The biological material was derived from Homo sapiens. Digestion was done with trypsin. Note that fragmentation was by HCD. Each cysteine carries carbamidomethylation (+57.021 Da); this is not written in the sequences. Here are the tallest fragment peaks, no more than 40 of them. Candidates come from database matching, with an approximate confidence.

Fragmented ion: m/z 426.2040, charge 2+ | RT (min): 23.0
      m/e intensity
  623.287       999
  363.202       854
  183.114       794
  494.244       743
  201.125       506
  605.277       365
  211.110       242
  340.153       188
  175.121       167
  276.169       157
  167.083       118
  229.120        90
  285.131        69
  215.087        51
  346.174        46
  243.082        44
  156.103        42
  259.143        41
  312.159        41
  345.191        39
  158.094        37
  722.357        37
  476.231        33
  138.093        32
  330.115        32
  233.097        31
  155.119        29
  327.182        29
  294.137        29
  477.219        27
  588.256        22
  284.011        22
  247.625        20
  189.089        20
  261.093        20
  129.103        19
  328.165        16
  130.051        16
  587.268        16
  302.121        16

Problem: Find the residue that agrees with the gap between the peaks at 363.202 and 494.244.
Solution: Taking the difference yields 131.042, in agreement with methionine (M), residue mass 131.040.

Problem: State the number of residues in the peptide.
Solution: Number of residues: 7.

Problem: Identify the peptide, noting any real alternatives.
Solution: EVEMSTR
Confidence: very high, 99%
Other possibilities: -

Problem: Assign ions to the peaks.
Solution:
ion	m/z
y1-NH3	158.09
y1	175.12
internal ST	189.09
a2	201.13
b2-H2O	211.11
b2	229.12
internal EM-CO	233.10
internal EM-H2O	243.08
y4^2+	247.63
y2-NH3	259.14
internal EM	261.09
y2	276.17
b3-H2O	340.15
y3-H2O	345.19
y3-NH3	346.17
y3	363.20
y4-H2O	476.23
y4-NH3	477.22
y4	494.24
y5-H2O	605.28
y5	623.29
y6	722.36

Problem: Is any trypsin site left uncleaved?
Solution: No, none.

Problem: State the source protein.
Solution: Sialic acid-binding Ig-like lectin 10 (SIGLEC10, Q96LC7), residues 81 to 87 (other genes whose proteins hold it: 1).

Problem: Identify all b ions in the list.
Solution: b2.